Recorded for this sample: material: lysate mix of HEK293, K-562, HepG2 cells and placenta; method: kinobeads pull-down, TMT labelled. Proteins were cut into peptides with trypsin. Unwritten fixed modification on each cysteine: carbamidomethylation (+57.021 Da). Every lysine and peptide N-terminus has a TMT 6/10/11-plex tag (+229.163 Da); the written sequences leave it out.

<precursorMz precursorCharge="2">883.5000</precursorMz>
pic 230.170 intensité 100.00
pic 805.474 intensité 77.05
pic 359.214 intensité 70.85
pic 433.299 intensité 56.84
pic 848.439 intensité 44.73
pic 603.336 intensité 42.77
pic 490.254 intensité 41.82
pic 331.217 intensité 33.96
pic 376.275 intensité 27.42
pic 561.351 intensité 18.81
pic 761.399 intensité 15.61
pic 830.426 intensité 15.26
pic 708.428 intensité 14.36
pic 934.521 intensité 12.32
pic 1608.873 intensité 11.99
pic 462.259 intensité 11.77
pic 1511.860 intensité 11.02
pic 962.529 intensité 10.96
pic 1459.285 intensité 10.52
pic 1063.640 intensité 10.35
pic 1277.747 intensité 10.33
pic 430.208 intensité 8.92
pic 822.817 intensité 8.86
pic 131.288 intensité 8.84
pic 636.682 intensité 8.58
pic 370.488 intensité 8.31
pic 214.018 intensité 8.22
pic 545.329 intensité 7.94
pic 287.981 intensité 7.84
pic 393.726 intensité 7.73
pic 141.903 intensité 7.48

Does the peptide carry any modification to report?
No.

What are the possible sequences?
EMLTGSLPFQGK
Confidence in the match: 99%

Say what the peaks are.
tag ion 230.17
a_1 331.22
b_1 359.21
y_1 376.28
internal PFQG 430.21
y_2 433.30
a_2 462.26
b_2 490.25
y_3 561.35
b_3 603.34
y_4 708.43
b_5 761.40
y_5 805.47
b_6-H2O 830.43
b_6 848.44